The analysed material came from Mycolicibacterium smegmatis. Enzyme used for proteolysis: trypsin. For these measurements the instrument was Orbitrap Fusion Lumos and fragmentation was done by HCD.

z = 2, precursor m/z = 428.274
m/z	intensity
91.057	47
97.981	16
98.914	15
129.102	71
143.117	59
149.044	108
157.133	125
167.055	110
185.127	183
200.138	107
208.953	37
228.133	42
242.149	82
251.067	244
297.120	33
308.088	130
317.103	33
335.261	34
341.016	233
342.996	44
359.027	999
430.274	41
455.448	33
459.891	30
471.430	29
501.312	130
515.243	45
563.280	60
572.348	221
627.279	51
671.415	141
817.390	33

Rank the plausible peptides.
LAVAAALAR
Probability: 99%

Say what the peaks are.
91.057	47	n/a
97.981	16	n/a
98.914	15	n/a
129.102	71	n/a
143.117	59	n/a
149.044	108	n/a
157.133	125	a2
167.055	110	n/a
185.127	183	b2
200.138	107	n/a
208.953	37	n/a
228.133	42	n/a
242.149	82	internal AVA
251.067	244	n/a
297.120	33	n/a
308.088	130	n/a
317.103	33	n/a
335.261	34	n/a
341.016	233	n/a
342.996	44	n/a
359.027	999	n/a
430.274	41	y4
455.448	33	n/a
459.891	30	n/a
471.430	29	n/a
501.312	130	y5
515.243	45	n/a
563.280	60	n/a
572.348	221	y6
627.279	51	n/a
671.415	141	y7
817.390	33	n/a

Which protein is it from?
Transmembrane ATP-binding protein ABC transporter (MSMEI_4360, I7FHG3), residues 397 to 405 (shared; other genes: 1).

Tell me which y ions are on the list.
y4, y5, y6 and y7.

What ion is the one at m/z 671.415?
Ion y7 is the peak at m/z 671.415: the last 7 residues (VAAALAR), charge 1+.